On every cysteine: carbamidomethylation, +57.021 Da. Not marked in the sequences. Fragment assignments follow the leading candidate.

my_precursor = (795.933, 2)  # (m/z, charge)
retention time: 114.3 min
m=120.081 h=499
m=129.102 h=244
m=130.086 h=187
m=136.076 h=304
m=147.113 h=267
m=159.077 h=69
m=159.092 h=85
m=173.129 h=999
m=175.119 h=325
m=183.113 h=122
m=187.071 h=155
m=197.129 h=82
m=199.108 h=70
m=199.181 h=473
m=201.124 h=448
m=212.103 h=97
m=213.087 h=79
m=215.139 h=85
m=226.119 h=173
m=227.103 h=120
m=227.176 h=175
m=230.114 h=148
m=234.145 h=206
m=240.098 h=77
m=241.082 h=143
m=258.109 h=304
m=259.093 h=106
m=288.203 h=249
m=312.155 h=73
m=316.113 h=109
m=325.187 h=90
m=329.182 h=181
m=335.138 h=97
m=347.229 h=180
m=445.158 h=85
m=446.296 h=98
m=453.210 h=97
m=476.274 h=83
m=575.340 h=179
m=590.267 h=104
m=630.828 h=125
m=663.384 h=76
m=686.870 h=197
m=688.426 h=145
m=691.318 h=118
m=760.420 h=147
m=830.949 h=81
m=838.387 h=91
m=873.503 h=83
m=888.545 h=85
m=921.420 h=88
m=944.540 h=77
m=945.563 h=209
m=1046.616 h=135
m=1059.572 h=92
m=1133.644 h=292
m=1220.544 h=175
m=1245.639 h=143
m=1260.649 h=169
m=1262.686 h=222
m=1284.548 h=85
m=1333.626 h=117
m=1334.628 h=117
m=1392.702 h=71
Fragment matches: y1-H2O 129.102; y1-NH3 130.086; y1 147.113; internal TG 159.077; a2 173.129; b2-H2O 183.113; internal II-CO 199.181; b2 201.124; internal II 227.176; internal QE-CO 230.114; y2 234.145; internal QE-H2O 240.098; internal QE 258.109; b3-NH3 312.155; b3 329.182; y3 347.229; y4 446.296; y5 575.340; y13-H2O++ 686.870; y6 688.426; y8 888.545; y9 945.563; y10 1046.616; y11 1133.644; y12 1262.686
Peptide: SIQESTGSIIEVLSK
Match confidence: 99%
Lower-ranked matches: none in contention
Mods: none; Monoisotopic mass: 1589.8512 Da; Backbone bonds with an ion: 12 of 14; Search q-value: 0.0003; Source protein: Peroxisomal multifunctional enzyme type 2 (HSD17B4, P51659); Residues: 287-301; Protein's organism: Homo sapiens

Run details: Sample organism: Homo sapiens. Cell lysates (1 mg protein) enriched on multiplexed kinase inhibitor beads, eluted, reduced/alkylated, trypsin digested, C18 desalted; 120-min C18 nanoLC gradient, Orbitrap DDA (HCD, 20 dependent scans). Sample details: strain: MOLM-14; material: cells; genotype: NRAS G12C; extract: multiplexed kinase inhibitor bead enrichment. Enzyme: trypsin. The fragmentation method was HCD, and the measurements were made on Q Exactive HF.